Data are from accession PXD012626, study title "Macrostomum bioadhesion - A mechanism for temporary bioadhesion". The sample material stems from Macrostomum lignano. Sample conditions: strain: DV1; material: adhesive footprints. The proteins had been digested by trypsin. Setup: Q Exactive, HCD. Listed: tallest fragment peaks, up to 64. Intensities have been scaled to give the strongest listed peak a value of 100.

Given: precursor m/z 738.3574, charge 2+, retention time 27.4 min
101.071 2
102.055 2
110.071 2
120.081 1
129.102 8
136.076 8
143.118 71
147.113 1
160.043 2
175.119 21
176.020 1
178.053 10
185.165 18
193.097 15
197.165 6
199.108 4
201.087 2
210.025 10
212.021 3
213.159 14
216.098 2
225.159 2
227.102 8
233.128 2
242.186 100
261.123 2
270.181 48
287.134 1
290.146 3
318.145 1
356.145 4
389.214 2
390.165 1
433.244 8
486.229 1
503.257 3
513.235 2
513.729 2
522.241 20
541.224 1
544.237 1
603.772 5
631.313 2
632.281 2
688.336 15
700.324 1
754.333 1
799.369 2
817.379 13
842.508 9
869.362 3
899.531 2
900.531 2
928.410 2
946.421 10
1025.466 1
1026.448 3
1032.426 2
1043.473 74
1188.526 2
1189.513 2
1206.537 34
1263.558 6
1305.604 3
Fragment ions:
- 101.071: imm. Q
- 102.055: imm. E
- 136.076: imm. Y
- 143.118: a1
- 175.119: y1
- 199.108: int(PE-CO)
- 227.102: int(PE)
- 233.128: int(YP-CO)
- 242.186: a2
- 261.123: int(YP)
- 270.181: b2
- 290.146: y2
- 356.145: int(PEE)
- 389.214: y3
- 390.165: int(YPE)
- 433.244: b3
- 486.229: y4-NH3
- 503.257: y4
- 513.235: y9-H2O++
- 513.729: y9-NH3++
- 522.241: y9++
- 541.224: int(PEEGQ)
- 603.772: y10++
- 631.313: y5
- 688.336: y6
- 799.369: y7-H2O
- 817.379: y7
- 928.410: y8-H2O
- 946.421: y8
- 1025.466: y9-H2O
- 1026.448: y9-NH3
- 1043.473: y9
- 1188.526: y10-H2O
- 1189.513: y10-NH3
- 1206.537: y10
- 1305.604: y11
Best candidate: (cam)-LVYPEEGQNVDR (likely, 80%)
Observed mass: 1474.700 Da